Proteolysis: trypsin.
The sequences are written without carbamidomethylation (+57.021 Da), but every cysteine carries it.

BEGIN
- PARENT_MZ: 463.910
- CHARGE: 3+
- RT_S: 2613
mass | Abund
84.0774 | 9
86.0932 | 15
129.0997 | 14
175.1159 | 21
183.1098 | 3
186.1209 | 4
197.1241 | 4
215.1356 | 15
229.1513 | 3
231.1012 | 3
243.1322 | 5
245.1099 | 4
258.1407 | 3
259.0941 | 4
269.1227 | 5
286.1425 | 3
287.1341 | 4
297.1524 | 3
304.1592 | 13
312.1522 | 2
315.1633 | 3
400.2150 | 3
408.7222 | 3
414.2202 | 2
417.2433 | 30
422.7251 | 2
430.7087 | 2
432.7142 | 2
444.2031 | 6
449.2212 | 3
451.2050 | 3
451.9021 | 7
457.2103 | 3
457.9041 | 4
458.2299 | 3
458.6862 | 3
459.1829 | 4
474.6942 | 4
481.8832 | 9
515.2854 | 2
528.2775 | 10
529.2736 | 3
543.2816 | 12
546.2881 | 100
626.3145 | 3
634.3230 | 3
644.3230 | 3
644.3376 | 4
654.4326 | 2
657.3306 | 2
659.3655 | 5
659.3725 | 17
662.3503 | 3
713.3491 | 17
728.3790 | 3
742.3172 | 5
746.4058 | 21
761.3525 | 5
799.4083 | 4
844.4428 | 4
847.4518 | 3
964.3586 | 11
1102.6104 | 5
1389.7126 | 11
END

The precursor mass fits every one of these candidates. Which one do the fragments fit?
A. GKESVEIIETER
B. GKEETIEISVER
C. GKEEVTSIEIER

Candidate C. Matched fragment ions of the b and y series: 4 for A, 5 for B and 14 for C.

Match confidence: very high
Interpreted peaks:
mz,ion
175.1159,y1
186.1209,b2
243.1322,int. IE
259.0941,int. EE
287.1341,y2-NH3
297.1524,b3-H2O
304.1592,y2
315.1633,b3
400.2150,y3-NH3
417.2433,y3
422.7251,b8++
444.2031,b4
457.9041,p-H2O+++
458.2299,p-NH3+++
515.2854,a5
528.2775,y4-H2O
529.2736,y9-H2O++
543.2816,b5
546.2881,y4
626.3145,b6-H2O
644.3230,b6
659.3725,y5
713.3491,b7-H2O
746.4058,y6
844.4428,b8
847.4518,y7
1389.7126,p